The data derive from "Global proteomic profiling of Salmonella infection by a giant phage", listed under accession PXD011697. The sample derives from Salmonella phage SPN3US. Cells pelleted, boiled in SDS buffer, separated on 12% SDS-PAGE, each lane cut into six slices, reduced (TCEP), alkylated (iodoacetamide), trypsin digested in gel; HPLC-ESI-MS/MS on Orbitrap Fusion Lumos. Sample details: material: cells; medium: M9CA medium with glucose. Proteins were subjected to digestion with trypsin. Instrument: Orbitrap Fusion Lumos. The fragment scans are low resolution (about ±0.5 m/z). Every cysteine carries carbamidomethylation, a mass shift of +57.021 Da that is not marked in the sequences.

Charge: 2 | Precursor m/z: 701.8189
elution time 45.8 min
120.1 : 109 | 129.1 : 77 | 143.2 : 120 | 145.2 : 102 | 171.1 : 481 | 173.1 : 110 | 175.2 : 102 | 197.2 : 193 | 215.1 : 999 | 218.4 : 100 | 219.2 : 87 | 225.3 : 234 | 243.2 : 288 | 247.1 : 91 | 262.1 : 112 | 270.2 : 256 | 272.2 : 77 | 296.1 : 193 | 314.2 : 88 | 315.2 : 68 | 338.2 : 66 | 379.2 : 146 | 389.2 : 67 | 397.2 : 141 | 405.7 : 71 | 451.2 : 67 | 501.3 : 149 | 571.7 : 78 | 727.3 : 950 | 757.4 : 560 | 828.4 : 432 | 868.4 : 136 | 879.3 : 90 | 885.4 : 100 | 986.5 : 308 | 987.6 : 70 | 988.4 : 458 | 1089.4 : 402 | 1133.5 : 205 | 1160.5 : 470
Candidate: EIATCTPEYYR
Confidence: toss-up, 50%
Not ruled out: ELATCTPEYYR (toss-up, 50%)
Observed mass: 1401.623 Da
Fragment annotation, assuming the first:
175.2,y1
215.1,a2
225.3,b2-H2O
243.2,b2
296.1,b3-H2O
314.2,b3
338.2,y2
397.2,b4-H2O
405.7,y6-H2O++
501.3,y3
571.7,y9-H2O++
727.3,y5
828.4,y6
988.4,y7
1089.4,y8
1160.5,y9